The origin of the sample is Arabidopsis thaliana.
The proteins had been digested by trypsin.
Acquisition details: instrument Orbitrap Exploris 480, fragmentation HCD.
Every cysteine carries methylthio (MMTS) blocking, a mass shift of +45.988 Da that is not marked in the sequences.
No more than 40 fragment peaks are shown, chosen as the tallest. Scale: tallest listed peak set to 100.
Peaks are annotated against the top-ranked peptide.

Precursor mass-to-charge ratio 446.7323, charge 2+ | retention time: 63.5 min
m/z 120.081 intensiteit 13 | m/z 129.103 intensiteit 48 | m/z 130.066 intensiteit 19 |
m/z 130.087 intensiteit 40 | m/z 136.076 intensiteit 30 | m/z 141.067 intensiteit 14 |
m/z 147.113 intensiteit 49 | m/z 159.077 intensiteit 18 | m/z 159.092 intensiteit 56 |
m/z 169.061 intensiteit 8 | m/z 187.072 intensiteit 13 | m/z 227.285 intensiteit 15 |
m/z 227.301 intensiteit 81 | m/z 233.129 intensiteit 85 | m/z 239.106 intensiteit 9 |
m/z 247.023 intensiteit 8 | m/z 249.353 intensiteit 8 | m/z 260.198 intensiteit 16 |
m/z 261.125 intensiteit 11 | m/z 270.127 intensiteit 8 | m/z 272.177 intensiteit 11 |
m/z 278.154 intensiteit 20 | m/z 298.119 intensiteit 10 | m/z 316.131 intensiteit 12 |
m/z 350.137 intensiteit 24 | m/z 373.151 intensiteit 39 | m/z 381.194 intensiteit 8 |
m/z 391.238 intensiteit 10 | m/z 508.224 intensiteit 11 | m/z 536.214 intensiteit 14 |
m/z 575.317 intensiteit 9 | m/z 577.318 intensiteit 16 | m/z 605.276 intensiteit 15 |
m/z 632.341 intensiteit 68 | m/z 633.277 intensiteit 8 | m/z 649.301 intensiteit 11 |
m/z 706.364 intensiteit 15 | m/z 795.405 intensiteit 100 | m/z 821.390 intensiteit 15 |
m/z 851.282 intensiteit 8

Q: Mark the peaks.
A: [(129.103, "y1-H2O"), (130.087, "y1-NH3"), (136.076, "imm Y"), (147.113, "y1"), (159.077, "GE-CO internal"), (159.092, "imm W"), (169.061, "GE-H2O internal"), (187.072, "GE internal"), (233.129, "a2"), (260.198, "y2"), (261.125, "b2"), (298.119, "EW-H2O internal"), (316.131, "EW internal"), (350.137, "YGE internal"), (373.151, "GEW internal"), (536.214, "YGEW internal"), (575.317, "y4"), (605.276, "a5"), (632.341, "y5"), (633.277, "b5"), (795.405, "y6")]

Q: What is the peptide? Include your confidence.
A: PYGEWLK
Posterior probability: 0.98